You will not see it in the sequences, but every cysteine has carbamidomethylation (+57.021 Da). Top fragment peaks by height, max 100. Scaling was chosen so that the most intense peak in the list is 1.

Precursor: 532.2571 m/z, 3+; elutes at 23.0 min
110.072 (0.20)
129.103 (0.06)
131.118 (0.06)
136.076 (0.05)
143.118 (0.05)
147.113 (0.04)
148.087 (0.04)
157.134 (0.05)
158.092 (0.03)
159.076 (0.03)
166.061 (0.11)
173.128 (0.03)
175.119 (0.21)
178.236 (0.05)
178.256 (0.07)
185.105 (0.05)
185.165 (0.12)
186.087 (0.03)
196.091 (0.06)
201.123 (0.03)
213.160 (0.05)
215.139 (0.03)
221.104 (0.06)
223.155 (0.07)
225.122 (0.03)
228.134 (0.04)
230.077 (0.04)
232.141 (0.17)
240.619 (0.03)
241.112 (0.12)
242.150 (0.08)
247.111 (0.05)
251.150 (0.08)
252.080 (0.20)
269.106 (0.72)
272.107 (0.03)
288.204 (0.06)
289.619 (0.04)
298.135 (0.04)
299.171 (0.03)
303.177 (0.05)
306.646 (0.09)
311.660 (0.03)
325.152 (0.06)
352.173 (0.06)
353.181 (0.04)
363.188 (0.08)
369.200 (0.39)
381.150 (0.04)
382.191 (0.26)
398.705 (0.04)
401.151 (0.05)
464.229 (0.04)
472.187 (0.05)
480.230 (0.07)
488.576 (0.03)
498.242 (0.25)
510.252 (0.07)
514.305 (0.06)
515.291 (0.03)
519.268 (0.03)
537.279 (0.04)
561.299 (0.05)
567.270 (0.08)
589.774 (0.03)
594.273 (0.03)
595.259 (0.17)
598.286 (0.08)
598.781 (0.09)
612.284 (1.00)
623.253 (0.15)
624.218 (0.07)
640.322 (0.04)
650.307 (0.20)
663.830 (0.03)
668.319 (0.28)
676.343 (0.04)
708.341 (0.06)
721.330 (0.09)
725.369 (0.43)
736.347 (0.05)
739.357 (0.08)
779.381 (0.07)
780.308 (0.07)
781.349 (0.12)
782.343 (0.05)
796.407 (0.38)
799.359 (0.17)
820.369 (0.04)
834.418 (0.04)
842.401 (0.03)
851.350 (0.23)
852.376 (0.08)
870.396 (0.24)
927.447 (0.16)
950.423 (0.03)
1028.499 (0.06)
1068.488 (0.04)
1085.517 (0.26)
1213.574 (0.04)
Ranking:
- MHLQGTMAINEHGR 0.99
Formula: C65H107N23O20S2
Calculated monoisotopic mass: 1593.7504 Da
Precursor mass error: -0.6 ppm
Intensity explained: 72%
Bonds covered: 13 of 13
Species: Neomoorella thermoacetica
Measured neutral mass: 1593.749 Da
Residues the ladder does not order: none
Peak annotations: imm H at 110.07, y1-NH3 at 158.09, int(GT) at 159.08, y1 at 175.12, y3++ at 185.11, int(QG) at 186.09, int(HL-CO) at 223.16, int(IN) at 228.13, y2 at 232.14, y4-H2O++ at 240.62, a2 at 241.11, int(LQ) at 242.15, int(HL) at 251.15, b2 at 269.11, y5-NH3++ at 298.14, int(LQG) at 299.17, y5++ at 306.65, y3-NH3 at 352.17, y6++ at 363.19, y3 at 369.20, int(NEH) at 381.15, b3 at 382.19, y7++ at 398.71, y8++ at 464.23, y4-H2O at 480.23, y13+++ at 488.58, y4 at 498.24, b4 at 510.25, b5 at 567.27, y5-H2O at 594.27, y5-NH3 at 595.26, y11-H2O++ at 598.29, y11-NH3++ at 598.78, y5 at 612.28, a6 at 640.32, b6-H2O at 650.31, y12++ at 663.83, b6 at 668.32, y6-NH3 at 708.34, y6 at 725.37, y7-NH3 at 779.38, b7-H2O at 781.35, y7 at 796.41, b7 at 799.36, a8 at 842.40, b8 at 870.40, y8 at 927.45, y9 at 1028.50, y10-NH3 at 1068.49, y10 at 1085.52, y11 at 1213.57

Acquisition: This sample is of Moorella thermoacetica ATCC 39073 origin. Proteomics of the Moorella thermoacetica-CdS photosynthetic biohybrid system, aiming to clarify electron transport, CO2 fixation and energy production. Sample details: strain: ATCC 39073. The proteins underwent trypsin digestion. Spectra were recorded on Orbitrap Fusion Lumos using HCD fragmentation.